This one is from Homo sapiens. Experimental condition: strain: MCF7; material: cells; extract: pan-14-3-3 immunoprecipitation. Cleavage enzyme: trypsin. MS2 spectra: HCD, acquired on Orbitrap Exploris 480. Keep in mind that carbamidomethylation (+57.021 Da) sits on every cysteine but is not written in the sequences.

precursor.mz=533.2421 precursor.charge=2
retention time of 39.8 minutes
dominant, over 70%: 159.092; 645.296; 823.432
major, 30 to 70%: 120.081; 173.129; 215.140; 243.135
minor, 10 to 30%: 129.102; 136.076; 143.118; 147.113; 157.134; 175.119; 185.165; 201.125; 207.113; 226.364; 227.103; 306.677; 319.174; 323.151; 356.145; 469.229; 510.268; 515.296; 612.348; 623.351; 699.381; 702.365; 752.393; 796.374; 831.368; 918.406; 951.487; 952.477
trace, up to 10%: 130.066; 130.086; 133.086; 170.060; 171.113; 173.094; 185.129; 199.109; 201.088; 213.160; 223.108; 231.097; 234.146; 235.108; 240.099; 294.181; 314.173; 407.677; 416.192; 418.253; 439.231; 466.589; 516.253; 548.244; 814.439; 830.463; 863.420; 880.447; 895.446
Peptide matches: {"FSWPNDGSR": 0.99}
PTMs: none; Chemical formula: C47H64N14O15; Calculated mass: 1064.4676 Da; Matched intensity: 31%; Backbone bonds with an ion: 6 of 8; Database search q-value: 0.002; Peptide ends: one end was not made by the enzyme
Identified fragments: immonium F at 120.081, immonium W at 159.092, y1 at 175.119, a2 at 207.113, b2 at 235.108, y3 at 319.174, y6++ at 323.151, y7-NH3++ at 407.677, y7++ at 416.192, y5 at 548.244, y6 at 645.296, y7 at 831.368, y8 at 918.406